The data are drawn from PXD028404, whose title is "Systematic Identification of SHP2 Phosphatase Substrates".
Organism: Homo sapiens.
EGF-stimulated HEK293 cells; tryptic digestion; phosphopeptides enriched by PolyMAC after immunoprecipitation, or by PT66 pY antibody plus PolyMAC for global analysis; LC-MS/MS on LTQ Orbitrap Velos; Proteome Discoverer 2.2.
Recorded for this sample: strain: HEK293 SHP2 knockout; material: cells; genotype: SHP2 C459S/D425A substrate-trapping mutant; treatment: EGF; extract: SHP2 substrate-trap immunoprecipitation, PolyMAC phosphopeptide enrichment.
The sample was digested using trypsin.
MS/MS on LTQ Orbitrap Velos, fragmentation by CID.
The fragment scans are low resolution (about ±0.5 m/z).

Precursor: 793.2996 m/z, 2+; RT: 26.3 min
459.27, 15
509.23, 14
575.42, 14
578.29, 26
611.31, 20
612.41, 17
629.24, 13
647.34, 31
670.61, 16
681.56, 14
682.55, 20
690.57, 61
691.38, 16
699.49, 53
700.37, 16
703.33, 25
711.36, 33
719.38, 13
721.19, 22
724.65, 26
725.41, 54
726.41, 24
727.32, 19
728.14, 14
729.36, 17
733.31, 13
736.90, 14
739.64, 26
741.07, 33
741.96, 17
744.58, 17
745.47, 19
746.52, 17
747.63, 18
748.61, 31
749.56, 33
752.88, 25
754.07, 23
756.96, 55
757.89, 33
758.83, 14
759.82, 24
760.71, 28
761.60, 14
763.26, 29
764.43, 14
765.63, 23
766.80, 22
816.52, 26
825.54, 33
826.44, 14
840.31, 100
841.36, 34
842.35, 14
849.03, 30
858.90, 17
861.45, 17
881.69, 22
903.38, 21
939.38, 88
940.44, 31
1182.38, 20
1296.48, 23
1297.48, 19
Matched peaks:
578.29,y4
629.24,b5-H2O
647.34,b5
699.49,y10²⁺
725.41,y5
726.41,y5+i
729.36,b6-NH3
840.31,y6
841.36,y6+i
861.45,b7
939.38,y7
940.44,y7+i
1182.38,y8
1296.48,y9
1297.48,y9+i
Leading candidate: STTNY(+79.97)VDFY(+79.97)STK
Conf.: 0.85
Runners-up: STTNY(+79.97)VDFYS(+79.97)TK (0.10)
PTMs: phosphorylation on Y5 and phosphorylation on Y9
Molecular formula: C64H94N14O29P2
Error: +3.8 ppm
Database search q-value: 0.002
Protein match: Plakophilin-4 (PKP4, Q99569)
Protein positions: 1164-1175